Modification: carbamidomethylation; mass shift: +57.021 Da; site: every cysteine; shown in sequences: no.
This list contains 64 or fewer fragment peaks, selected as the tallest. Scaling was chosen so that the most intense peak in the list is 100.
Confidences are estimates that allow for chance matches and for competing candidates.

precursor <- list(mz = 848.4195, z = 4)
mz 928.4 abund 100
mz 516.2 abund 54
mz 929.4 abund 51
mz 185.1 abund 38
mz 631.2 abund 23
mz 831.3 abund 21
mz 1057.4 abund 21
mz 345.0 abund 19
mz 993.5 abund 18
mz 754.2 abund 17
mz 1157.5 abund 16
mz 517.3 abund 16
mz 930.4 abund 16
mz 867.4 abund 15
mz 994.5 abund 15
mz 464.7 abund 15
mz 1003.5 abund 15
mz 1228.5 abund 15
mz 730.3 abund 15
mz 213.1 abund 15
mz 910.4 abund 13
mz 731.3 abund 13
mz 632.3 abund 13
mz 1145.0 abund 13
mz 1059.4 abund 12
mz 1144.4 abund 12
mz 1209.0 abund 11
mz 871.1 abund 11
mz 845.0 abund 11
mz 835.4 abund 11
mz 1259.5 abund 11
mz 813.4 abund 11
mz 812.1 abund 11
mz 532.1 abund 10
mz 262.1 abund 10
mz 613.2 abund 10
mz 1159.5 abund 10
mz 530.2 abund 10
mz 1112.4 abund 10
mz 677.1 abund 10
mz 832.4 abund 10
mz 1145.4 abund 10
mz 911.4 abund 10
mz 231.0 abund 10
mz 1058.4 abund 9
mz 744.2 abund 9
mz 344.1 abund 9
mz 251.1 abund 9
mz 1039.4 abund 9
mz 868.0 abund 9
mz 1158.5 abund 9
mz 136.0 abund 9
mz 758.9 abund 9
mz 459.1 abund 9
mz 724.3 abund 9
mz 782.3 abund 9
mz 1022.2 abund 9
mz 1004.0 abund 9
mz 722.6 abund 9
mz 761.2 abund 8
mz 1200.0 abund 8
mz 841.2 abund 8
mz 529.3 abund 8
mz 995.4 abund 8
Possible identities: {"VIDDNFGLTEGLMTTVHAM[+15.9949]TATQPTVDGPSKK": 0.75, "VIDDNFGLTEGLM[+15.9949]TTVHAMTATQPTVDGPSKK": 0.25}
Protein match: Glyceraldehyde-3-phosphate dehydrogenase (Tery_2881, Q110M1) | Residues: 166-197 | Species: Trichodesmium erythraeum | Observed mass: 3389.649 Da
Peaks accounted for (top candidate):
mz,ion
928.4,y9
516.2,y5
929.4,y9 iso1
185.1,a2
631.2,y6
831.3,y8
993.5,y19^2+
1157.5,y11
517.3,y5 iso1
464.7,y9^2+
1228.5,y12
730.3,y7
213.1,b2
910.4,y9-18
632.3,y6 iso1
1059.4,y20^2+
1144.4,b11-17 or y22^2+
1209.0,y23^2+
845.0,b16-18^2+
813.4,y8-18
613.2,y6-18
832.4,y8 iso1
744.2,b7-17 or y21^3+
1158.5,y11 iso1
459.1,y4
761.2,b7

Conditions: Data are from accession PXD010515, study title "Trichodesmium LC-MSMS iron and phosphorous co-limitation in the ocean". organism=Trichodesmium erythraeum IMS101. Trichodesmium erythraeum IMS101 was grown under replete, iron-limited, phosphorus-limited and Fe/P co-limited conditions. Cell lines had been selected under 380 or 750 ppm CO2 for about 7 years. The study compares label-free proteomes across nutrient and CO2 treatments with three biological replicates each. Conditions of this sample: strain: IMS101. Digestion of the proteins employed trypsin. Acquisition instrument: Orbitrap Fusion. MS2 resolution: low (0.5 m/z tolerance).